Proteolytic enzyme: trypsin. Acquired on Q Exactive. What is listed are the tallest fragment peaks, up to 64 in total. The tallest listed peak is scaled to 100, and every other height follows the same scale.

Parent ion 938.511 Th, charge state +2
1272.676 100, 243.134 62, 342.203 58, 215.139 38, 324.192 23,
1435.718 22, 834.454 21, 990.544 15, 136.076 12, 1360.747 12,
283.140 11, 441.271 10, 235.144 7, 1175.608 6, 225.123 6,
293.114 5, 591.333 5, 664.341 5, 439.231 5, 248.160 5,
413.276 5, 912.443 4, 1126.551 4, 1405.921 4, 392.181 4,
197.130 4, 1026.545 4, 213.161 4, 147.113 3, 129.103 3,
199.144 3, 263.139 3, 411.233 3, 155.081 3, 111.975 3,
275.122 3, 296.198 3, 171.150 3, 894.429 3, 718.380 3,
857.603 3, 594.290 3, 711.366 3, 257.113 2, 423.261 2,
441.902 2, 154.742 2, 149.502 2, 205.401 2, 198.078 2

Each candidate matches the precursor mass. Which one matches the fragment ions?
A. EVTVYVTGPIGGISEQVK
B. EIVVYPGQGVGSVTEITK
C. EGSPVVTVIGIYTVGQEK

Answer: B
Per candidate, the matched b and y ions number 1 for A, 12 for B and 1 for C.

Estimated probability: 99%
Matched peaks: y1-18 at 129.103, Y immonium at 136.076, y1 at 147.113, int. PG at 155.081, int. VV-28 at 171.150, int. VV at 199.144, int. IV at 213.161, a2 at 215.139, b2-18 at 225.123, int. VY-28 at 235.144, b2 at 243.134, y2 at 248.160, int. VY at 263.139, int. PGQ at 283.140, b3-18 at 324.192, b3 at 342.203, a4 at 413.276, b4-18 at 423.261, int. PGQGV at 439.231, b4 at 441.271, y5 at 591.333, y14^2 at 718.380, y8 at 834.454, y10 at 990.544, y12 at 1175.608, y13 at 1272.676, y14 at 1435.718